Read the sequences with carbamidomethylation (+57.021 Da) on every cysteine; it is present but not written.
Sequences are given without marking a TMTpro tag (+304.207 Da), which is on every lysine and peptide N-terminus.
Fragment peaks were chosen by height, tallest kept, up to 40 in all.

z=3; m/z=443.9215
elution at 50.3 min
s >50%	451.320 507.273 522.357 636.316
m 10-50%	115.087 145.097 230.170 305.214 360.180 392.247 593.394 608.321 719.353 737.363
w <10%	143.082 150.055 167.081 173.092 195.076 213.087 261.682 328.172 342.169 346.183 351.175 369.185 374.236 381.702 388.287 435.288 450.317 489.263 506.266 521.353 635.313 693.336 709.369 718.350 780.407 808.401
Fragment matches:
m/z 451.320: y1 +K
m/z 522.357: y2 +A
m/z 261.682: y2^2
m/z 593.394: y3 +A
m/z 392.247: b1 +S
m/z 507.273: b2 +D
m/z 636.316: b3 +E
m/z 737.363: b4 +T
m/z 808.401: b5 +A
m/z 489.263: b2-18
m/z 719.353: b4-18
m/z 608.321: a3
m/z 709.369: a4
m/z 780.407: a5
m/z 115.087: AA-28 internal
m/z 143.082: AA internal
m/z 145.097: TA-28 internal
m/z 173.092: TA internal
m/z 305.214: cleaved tag
Peptide: SDETAAK, 99%
Mods: only the fixed ones
Formula: C44[13C]14H98N10[15N]4O20
Precursor mass error: -0.5 ppm
Protein: Heat shock protein beta-1 (HSPB1, P04792)
Protein positions: 199-205

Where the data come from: Sample from Homo sapiens. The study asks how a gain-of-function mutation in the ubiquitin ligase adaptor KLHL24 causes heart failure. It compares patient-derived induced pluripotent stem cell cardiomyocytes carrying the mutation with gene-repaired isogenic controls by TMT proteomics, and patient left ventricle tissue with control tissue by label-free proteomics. The sample was digested using trypsin. MS/MS on Orbitrap Exploris 480, fragmentation by HCD.